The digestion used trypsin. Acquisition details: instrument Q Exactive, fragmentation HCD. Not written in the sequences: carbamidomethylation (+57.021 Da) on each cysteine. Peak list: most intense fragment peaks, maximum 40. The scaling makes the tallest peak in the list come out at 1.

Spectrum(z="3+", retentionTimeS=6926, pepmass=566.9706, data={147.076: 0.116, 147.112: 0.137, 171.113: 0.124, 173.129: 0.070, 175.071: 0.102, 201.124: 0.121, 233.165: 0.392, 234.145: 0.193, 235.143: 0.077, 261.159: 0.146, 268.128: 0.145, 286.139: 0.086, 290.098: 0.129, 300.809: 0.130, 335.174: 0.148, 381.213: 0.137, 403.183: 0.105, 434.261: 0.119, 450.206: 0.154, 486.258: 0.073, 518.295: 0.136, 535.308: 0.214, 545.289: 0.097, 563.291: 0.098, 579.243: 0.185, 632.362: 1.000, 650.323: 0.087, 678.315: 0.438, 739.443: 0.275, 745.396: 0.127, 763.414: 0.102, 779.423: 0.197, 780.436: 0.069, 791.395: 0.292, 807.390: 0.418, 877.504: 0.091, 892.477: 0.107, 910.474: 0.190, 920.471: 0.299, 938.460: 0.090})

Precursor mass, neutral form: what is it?
1697.890 Da = 3 × (m/z − 1.00728).

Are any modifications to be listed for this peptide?
No.

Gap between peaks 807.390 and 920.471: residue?
The spacing comes out at 113.081. That corresponds to leucine or isoleucine (L/I), residue mass 113.084.

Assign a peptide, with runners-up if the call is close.
SSDLKFEIFPTSISK
Confidence in the match: 0.99

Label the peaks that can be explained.
a2 = 147.08, y1 = 147.11, internal SI-28 = 173.13, b2 = 175.07, internal SI = 201.12, internal IF-28 = 233.17, y2 = 234.15, internal IF = 261.16, internal PTS-18 = 268.13, internal PTS = 286.14, b3 = 290.10, y7-18^2 = 381.21, b4 = 403.18, y4 = 434.26, internal PTSIS = 486.26, internal LKFE = 518.30, y5 = 535.31, y6 = 632.36, y7 = 779.42, b7 = 807.39, a8 = 892.48, b8 = 920.47